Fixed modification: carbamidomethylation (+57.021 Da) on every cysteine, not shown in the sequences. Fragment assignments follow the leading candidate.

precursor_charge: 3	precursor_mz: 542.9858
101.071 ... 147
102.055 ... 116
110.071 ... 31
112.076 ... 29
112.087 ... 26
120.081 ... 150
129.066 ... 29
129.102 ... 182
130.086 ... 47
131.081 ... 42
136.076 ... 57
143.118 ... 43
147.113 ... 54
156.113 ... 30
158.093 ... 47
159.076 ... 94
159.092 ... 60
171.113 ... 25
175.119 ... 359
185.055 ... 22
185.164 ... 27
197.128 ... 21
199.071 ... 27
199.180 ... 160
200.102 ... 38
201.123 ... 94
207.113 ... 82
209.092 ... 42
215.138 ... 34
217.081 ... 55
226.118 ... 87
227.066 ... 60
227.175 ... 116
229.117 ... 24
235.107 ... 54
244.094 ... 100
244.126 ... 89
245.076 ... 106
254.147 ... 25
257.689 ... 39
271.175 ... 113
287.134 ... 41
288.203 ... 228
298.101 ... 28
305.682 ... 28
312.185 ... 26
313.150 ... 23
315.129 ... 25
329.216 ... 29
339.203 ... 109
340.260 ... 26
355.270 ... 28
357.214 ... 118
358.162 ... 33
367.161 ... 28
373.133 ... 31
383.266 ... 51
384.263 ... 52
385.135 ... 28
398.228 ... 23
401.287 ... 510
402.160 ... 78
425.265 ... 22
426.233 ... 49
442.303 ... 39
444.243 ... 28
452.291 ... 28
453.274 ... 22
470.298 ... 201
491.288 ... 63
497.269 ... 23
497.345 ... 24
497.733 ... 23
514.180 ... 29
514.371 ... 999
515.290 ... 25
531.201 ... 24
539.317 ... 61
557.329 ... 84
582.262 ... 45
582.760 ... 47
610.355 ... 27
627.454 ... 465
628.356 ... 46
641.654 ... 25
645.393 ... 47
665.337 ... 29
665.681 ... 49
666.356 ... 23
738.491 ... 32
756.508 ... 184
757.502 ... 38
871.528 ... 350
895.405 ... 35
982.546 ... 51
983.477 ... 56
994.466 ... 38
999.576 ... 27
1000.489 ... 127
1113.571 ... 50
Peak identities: 175.119 is y1 +R; 288.203 is y2 +L; 401.287 is y3 +L; 514.371 is y4 +L; 257.689 is y4++; 627.454 is y5 +I; 756.508 is y6 +E; 871.528 is y7 +D; 999.576 is y8 +Q; 244.126 is b2 +DK; 357.214 is b3 +L; 470.298 is b4 +L; 557.329 is b5 +S; 628.356 is b6 +A; 1000.489 is b9 +QDE; 1113.571 is b10 +I; 158.093 is y1-NH3; 271.175 is y2-NH3; 384.263 is y3-NH3; 497.345 is y4-NH3; 738.491 is y6-H2O; 982.546 is y8-NH3; 491.288 is y8-H2O++; 226.118 is b2-H2O; 339.203 is b3-H2O; 452.291 is b4-H2O; 453.274 is b4-NH3; 539.317 is b5-H2O; 610.355 is b6-H2O; 305.682 is b6-H2O++; 983.477 is b9-NH3; 329.216 is a3; 442.303 is a4; 131.081 is internal-SA-CO; 159.076 is internal-SA; 199.180 is internal-LL-CO; 200.102 is internal-AQ; 201.123 is internal-LS; 217.081 is internal-DE-CO; 227.066 is internal-DE-H2O; 227.175 is internal-LL; 244.094 is internal-QD; 245.076 is internal-DE; 287.134 is internal-SAQ; 315.129 is internal-AQD; 340.260 is internal-ILL; 355.270 is internal-KLL; 358.162 is internal-DEI; 373.133 is internal-QDE; 402.160 is internal-SAQD; 101.071 is immonium Q; 102.055 is immonium E; 112.087 is immonium R-NH3
What it could be:
1) DKLLSAQDEILLLR - high, 98%
Mods: none
Calculated monoisotopic mass: 1625.9352 Da
Error: +0.2 ppm
Bond coverage: 12 of 13
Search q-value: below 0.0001
Protein: Sarcolemmal membrane-associated protein (Slmap, Q3URD3)
Species: Mus musculus
Observed mass: 1625.936 Da
Residues whose order the peaks leave open: D1-K2

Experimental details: The biological material was derived from Mus musculus. Conditions of this sample: genotype: wild type; material: skeletal muscle; extract: integral membrane fraction (carbonate-extracted); time: adult. The enzyme used for digestion was trypsin.